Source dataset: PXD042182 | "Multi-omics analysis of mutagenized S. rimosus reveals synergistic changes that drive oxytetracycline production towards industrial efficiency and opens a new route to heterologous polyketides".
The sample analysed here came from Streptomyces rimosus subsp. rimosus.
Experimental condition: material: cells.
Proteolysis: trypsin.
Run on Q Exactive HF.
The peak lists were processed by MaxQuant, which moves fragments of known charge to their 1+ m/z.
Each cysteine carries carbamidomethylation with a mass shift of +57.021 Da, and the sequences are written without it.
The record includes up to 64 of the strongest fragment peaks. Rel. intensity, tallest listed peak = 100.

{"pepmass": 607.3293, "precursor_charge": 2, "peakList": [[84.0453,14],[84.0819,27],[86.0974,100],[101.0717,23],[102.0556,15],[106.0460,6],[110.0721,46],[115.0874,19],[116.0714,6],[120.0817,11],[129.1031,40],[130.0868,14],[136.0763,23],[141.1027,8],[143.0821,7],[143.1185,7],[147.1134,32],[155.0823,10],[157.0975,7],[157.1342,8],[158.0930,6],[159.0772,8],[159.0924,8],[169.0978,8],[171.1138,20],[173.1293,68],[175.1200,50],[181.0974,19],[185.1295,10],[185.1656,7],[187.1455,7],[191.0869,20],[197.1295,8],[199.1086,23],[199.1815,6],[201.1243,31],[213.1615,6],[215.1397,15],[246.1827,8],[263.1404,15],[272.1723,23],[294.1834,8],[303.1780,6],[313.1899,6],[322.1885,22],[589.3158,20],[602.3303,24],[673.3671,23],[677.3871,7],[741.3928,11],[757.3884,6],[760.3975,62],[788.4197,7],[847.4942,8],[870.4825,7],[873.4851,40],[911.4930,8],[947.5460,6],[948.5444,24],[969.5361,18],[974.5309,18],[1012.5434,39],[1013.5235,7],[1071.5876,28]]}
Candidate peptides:
1. AAPTLSAGELQR (firm)
PTMs: none; Formula: C51H88N16O18; Calculated monoisotopic mass: 1212.6463 Da; Matched intensity: 37%; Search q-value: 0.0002; Protein: UvrABC system protein A (uvrA1, A0ABY3YVK4); Residues: 349-360; Protein's organism: Streptomyces rimosus; Measured neutral mass: 1212.644 Da
Ions assigned:
* 175.1200 = y(1)
* 303.1780 = y(2)
* 602.3303 = y(5)
* 673.3671 = y(6)
* 760.3975 = y(7)
* 873.4851 = y(8)
* 974.5309 = y(9)
* 1071.5876 = y(10)
* 143.0821 = b(2)
* 911.4930 = b(10)
* 158.0930 = y(1)-NH3
* 115.0874 = a(2)
* 84.0453 = imm(E-H2O)
* 86.0974 = imm(L/I)
* 101.0717 = imm(Q)
* 102.0556 = imm(E)